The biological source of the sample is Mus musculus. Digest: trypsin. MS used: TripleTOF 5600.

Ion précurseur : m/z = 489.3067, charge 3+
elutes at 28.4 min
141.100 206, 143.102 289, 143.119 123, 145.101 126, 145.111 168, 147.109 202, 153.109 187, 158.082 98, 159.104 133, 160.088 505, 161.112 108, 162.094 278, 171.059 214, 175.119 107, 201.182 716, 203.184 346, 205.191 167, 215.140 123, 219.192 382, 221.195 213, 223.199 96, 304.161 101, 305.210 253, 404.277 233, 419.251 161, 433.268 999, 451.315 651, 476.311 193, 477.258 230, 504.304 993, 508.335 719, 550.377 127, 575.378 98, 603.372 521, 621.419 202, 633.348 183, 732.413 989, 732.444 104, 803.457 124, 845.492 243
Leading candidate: [iTRAQ8plex]-QAVELLGK[iTRAQ8plex]
Probability: 99%
Modified residues: an iTRAQ 8-plex tag on the N-terminus and an iTRAQ 8-plex tag on K8
Chemical formula: C52[13C]14H116N16[15N]2O18
Monoisotopic mass: 1464.9125 Da
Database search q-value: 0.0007
Protein match: Gamma-soluble NSF attachment protein (Napg, Q9CWZ7)
Species: Mus musculus
Order not fixed by the main ion series: none
Peaks accounted for:
141.100 206 (unassigned), 143.102 289 (unassigned), 143.119 123 (unassigned), 145.101 126 (unassigned), 145.111 168 (unassigned), 147.109 202 (unassigned), 153.109 187 (unassigned), 158.082 98 (unassigned), 159.104 133 (unassigned), 160.088 505 (unassigned), 161.112 108 (unassigned), 162.094 278 (unassigned), 171.059 214 (unassigned), 175.119 107 (unassigned), 201.182 716 (unassigned), 203.184 346 (unassigned), 205.191 167 (unassigned), 215.140 123 (unassigned), 219.192 382 (unassigned), 221.195 213 (unassigned), 223.199 96 (unassigned), 304.161 101 (unassigned), 305.210 253 (tag ion), 404.277 233 (unassigned), 419.251 161 (unassigned), 433.268 999 (b1+), 451.315 651 (y1+), 476.311 193 (a2+), 477.258 230 (unassigned), 504.304 993 (b2+), 508.335 719 (y2+), 550.377 127 (unassigned), 575.378 98 (a3+), 603.372 521 (b3+), 621.419 202 (y3+), 633.348 183 (unassigned), 732.413 989 (b4+), 732.444 104 (unassigned), 803.457 124 (unassigned), 845.492 243 (b5+)